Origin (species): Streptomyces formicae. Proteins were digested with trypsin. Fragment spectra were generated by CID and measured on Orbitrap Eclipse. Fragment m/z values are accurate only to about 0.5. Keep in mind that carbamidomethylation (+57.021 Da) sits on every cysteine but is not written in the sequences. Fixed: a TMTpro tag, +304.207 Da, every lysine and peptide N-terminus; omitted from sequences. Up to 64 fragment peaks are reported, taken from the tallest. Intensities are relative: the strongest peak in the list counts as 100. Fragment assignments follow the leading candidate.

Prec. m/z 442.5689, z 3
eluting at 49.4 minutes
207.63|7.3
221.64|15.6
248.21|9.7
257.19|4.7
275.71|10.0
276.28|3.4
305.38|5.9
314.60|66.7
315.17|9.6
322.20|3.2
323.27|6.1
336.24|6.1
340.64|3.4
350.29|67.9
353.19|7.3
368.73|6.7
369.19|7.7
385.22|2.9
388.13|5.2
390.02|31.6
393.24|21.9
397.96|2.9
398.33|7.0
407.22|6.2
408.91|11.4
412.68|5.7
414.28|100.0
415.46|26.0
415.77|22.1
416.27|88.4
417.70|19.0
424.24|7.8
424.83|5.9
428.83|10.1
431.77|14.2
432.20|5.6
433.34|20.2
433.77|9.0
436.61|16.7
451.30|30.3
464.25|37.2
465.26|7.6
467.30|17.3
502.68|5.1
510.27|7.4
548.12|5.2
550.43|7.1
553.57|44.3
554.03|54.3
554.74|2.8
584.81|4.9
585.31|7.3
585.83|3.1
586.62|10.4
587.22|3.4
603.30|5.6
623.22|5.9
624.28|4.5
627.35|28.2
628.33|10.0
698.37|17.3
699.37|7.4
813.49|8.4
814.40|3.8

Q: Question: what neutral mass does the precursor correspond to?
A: A neutral mass of 1324.685 Da follows from (m/z − 1.00728) × 3.

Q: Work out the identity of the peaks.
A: b1++ (221.64), b2++ (257.19), y5++ or b3++ (314.60), y2 (322.20), y3 (393.24), y7++ (407.22), a1 (414.28), b5++ (431.77), y8-H2O++ (433.77), prec-H2O+++ (436.61), y4 (464.25), y4 isotope (465.26), b6++ (467.30), y5 (627.35), y6 (698.37), y7 (813.49), y7 isotope (814.40)

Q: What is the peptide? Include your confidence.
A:
1) HADAYAAFR, very strong, 99%